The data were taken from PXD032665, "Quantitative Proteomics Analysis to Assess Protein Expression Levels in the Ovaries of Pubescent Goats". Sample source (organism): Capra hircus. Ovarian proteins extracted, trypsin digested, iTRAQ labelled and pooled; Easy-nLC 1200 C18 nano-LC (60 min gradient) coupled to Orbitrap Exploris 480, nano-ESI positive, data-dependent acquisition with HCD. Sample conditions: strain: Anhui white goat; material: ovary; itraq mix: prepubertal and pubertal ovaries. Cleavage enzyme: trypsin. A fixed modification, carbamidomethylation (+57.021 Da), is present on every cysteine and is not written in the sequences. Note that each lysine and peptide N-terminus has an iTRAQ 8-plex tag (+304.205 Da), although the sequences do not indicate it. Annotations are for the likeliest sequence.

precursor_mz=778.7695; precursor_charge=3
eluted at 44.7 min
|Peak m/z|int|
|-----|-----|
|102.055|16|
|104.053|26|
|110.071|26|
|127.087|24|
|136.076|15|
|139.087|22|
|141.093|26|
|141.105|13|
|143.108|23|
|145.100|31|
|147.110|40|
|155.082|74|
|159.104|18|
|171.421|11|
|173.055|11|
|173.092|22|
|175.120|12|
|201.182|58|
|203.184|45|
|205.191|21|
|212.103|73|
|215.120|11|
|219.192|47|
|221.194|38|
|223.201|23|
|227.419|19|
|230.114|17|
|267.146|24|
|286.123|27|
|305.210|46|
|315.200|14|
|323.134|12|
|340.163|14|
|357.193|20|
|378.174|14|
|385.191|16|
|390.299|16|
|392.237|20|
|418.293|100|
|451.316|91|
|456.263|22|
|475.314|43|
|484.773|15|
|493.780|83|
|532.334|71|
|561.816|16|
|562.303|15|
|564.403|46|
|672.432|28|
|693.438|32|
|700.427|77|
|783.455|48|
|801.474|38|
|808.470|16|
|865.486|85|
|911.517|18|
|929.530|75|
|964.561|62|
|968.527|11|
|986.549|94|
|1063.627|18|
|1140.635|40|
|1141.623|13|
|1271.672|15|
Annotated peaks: imm(E) (102.055), imm(M) (104.053), internal GP-28 (127.087), internal GP (155.082), internal GD (173.055), internal AT (173.092), internal GGP (212.103), internal TQ (230.114), internal PGM (286.123), tag ion (305.210), internal PGMV (385.191), a1 (390.299), b1 (418.293), y1 (451.316), b2 (475.314), b3 (532.334), y2 (564.403), a5 (672.432), y3 (693.438), b5 (700.427), b6-18 (783.455), b6 (801.474), y4 (808.470), y5 (865.486), b7-18 (911.517), b7 (929.530), y6 (964.561), b8 (986.549), y7 (1063.627), b10 (1140.635), b11 (1271.672)
Leading candidate: IGGPATQGPGMVVGDELK
Match confidence: 0.99
Alternative assignments: none close
PTMs: only the fixed ones
Calculated mass: 2333.2874 Da
Bonds covered: 15 of 17
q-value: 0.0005
Neutral mass: 2333.287 Da
Peptide ends: one end was not made by the enzyme